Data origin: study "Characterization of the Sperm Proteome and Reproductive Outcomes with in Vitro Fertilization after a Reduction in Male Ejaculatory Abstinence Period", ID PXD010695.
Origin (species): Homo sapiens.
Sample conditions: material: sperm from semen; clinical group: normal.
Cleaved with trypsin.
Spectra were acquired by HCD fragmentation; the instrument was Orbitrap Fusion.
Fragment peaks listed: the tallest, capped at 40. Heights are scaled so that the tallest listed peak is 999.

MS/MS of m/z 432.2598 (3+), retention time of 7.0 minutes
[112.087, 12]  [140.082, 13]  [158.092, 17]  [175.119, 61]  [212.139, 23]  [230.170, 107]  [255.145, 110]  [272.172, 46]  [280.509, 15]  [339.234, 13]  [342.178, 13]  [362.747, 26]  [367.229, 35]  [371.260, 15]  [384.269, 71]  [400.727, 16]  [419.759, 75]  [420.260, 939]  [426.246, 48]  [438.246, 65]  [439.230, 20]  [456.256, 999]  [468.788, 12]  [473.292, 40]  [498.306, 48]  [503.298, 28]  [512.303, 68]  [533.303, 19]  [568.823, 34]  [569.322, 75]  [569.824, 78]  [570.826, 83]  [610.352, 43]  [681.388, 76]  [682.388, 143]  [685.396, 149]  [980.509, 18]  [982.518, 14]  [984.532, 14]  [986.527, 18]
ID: [TMT6plex]-HK[TMT6plex]DPSPR
Estimated probability: 0.99
Calculated mass: 1293.7559 Da
Explained intensity: 71%
Backbone bonds with an ion: 6 of 6
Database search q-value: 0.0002
Taxon: Homo sapiens
Order not shown by the fragments: none
Marked peaks: y1 175.119, y2 272.172, y4 456.256, b1 367.229, b2(2+) 362.747, b3(2+) 420.260, b4(2+) 468.788, b5(2+) 512.303, y1-17 158.092, y2-17 255.145, y3-17 342.178, y4-18 438.246, y4-17 439.230, b5-18(2+) 503.298, a1 339.234, internal K[TMT6plex]D 473.292, imm(R-17) 112.087, cleaved tag 230.170